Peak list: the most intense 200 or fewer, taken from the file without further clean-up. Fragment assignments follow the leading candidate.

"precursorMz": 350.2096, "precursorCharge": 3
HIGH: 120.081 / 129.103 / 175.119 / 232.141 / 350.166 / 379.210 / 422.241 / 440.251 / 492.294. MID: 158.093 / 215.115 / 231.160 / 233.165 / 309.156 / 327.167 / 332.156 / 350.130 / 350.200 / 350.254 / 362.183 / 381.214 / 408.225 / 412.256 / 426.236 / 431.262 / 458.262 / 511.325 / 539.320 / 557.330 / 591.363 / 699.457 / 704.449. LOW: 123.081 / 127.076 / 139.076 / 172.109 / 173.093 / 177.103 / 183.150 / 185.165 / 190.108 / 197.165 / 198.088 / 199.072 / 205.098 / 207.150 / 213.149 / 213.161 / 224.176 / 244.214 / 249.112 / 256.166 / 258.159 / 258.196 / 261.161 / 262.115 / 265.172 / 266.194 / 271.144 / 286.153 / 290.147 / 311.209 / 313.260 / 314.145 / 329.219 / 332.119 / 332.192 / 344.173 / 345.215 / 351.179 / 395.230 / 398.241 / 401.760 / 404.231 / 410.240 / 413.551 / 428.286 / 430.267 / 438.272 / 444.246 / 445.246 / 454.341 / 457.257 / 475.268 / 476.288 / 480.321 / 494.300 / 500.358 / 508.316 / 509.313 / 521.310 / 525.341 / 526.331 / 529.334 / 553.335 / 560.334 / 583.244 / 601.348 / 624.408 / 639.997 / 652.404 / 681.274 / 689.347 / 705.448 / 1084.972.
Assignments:
175.119 → y1+ +R
232.141 → y2+ +G
379.210 → y3+ +F
190.108 → y3++
492.294 → y4+ +L
591.363 → y5+ +V
704.449 → y6+ +L
173.093 → b3++ +ESK
458.262 → b4+ +L
557.330 → b5+ +V
158.093 → y1-NH3+
215.115 → y2-NH3+
362.183 → y3-NH3+
475.268 → y4-NH3+
199.072 → b2-H2O+
327.167 → b3-H2O+
440.251 → b4-H2O+
539.320 → b5-H2O+
652.404 → b6-H2O+
430.267 → a4+
529.334 → a5+
177.103 → internal FG-CO
185.165 → internal LV-CO
205.098 → internal FG
213.161 → internal LV
233.165 → internal LF-CO
261.161 → internal LF
311.209 → internal SKL-H2O
329.219 → internal SKL
428.286 → internal SKLV
454.341 → internal KLVL
120.081 → imm F
705.448 → y6+ M+1
Plausible peptides:
1) ESKLVLFGR - very strong, 99%
Calculated monoisotopic mass: 1047.6077 Da; Explained intensity: 55%; Bonds covered: 6 of 8; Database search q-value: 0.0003; Source protein: Prenylated Rab acceptor protein 1 (RABAC1, Q9UI14); Position in protein: 116-124; Species: Homo sapiens; Observed mass: 1047.607 Da; Order not fixed by the main ion series: E1-K3

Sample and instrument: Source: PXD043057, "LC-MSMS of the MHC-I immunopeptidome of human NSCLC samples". Biological source: Homo sapiens. Experimental condition: material: lung tumor tissue; clinical group: non-small cell lung carcinoma; extract: MHC class I immunoprecipitation (W6/32), eluted peptides. There was no protease digestion in this experiment. Acquired on orbitrap.